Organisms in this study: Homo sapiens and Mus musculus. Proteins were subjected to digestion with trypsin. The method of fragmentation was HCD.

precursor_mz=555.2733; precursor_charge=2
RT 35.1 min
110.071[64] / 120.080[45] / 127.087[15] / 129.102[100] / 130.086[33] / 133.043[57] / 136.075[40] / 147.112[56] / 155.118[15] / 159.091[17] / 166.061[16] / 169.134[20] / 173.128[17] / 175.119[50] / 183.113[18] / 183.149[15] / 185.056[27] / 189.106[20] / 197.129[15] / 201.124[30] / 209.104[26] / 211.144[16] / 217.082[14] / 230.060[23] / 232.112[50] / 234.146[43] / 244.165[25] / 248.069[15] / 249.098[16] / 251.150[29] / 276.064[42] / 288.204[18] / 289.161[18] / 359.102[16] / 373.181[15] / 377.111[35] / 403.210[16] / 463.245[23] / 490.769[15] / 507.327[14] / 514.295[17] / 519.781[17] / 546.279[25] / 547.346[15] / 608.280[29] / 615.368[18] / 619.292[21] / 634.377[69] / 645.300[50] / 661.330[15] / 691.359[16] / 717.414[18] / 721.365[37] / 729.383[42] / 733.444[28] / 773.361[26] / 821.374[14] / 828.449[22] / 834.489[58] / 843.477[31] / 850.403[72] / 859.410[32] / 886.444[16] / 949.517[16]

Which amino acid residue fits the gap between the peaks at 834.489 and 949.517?
Observed 115.028, residue mass 115.027, matched to aspartate (D).

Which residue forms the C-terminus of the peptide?
The residue is lysine (K).

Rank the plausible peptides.
C[+57.0215]DTVSSLISK (prob. 0.90)

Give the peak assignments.
y1-H2O (129.102); y1-NH3 (130.086); a1 (133.043); y1 (147.112); y2 (234.146); a2 (248.069); b2 (276.064); b3-H2O (359.102); b3 (377.111); y5 (547.346); y6 (634.377); y7 (733.444); y8 (834.489); y9 (949.517)

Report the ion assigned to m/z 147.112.
The peak at m/z 147.112 is the ion y1, which here means the last residue (K), charge 1+.